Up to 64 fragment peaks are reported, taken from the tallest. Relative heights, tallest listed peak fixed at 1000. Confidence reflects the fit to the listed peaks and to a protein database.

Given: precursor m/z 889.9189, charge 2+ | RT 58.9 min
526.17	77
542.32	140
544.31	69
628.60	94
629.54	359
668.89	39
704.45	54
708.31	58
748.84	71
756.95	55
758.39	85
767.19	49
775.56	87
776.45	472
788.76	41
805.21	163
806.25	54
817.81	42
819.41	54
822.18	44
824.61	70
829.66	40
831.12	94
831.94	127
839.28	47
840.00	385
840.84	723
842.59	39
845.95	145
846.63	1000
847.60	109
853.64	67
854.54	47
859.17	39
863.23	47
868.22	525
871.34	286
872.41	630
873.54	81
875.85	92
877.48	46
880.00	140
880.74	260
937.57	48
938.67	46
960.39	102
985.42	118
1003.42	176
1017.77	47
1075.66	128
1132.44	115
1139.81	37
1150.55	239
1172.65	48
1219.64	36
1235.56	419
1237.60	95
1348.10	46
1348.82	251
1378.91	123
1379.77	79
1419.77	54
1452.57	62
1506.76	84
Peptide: SGQSALC(cam)DALFSSQSSK(+6), probability 99%
Formula: C66[13C]6H117N21O29S
Calculated monoisotopic mass: 1777.8248 Da
Backbone bonds with an ion: 11 of 16
Observed mass: 1777.823 Da
Peaks accounted for:
526.17	77 [b6-H2O]
542.32	140 [y5]
544.31	69 [b6]
628.60	94 [unknown]
629.54	359 [y6]
668.89	39 [unknown]
704.45	54 [b7]
708.31	58 [unknown]
748.84	71 [unknown]
756.95	55 [unknown]
758.39	85 [y7-H2O]
767.19	49 [unknown]
775.56	87 [unknown]
776.45	472 [y7]
788.76	41 [unknown]
805.21	163 [unknown]
806.25	54 [unknown]
817.81	42 [unknown]
819.41	54 [b8]
822.18	44 [unknown]
824.61	70 [unknown]
829.66	40 [unknown]
831.12	94 [unknown]
831.94	127 [unknown]
839.28	47 [unknown]
840.00	385 [unknown]
840.84	723 [unknown]
842.59	39 [unknown]
845.95	145 [unknown]
846.63	1000 [y16++]
847.60	109 [unknown]
853.64	67 [unknown]
854.54	47 [unknown]
859.17	39 [unknown]
863.23	47 [unknown]
868.22	525 [unknown]
871.34	286 [unknown]
872.41	630 [b9-H2O or y8-NH3]
873.54	81 [unknown]
875.85	92 [unknown]
877.48	46 [unknown]
880.00	140 [unknown]
880.74	260 [precursor-H2O++]
937.57	48 [unknown]
938.67	46 [unknown]
960.39	102 [y9]
985.42	118 [b10-H2O]
1003.42	176 [b10]
1017.77	47 [unknown]
1075.66	128 [y10]
1132.44	115 [b11-H2O]
1139.81	37 [unknown]
1150.55	239 [b11]
1172.65	48 [unknown]
1219.64	36 [b12-H2O]
1235.56	419 [y11]
1237.60	95 [b12]
1348.10	46 [unknown]
1348.82	251 [y12]
1378.91	123 [unknown]
1379.77	79 [unknown]
1419.77	54 [y13]
1452.57	62 [b14]
1506.76	84 [y14]

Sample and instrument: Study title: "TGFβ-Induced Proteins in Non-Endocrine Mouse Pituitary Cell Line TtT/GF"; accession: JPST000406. Sample source (organism): Mus musculus. Sample conditions: strain: TtT/GF; material: cultured cells; silac mix: vehicle (light) and SB431542 TGFβ receptor I inhibitor (heavy); fraction: fraction 24. The protease here was trypsin. The measurements were made on LTQ Orbitrap. MS2 resolution: low (0.5 m/z tolerance).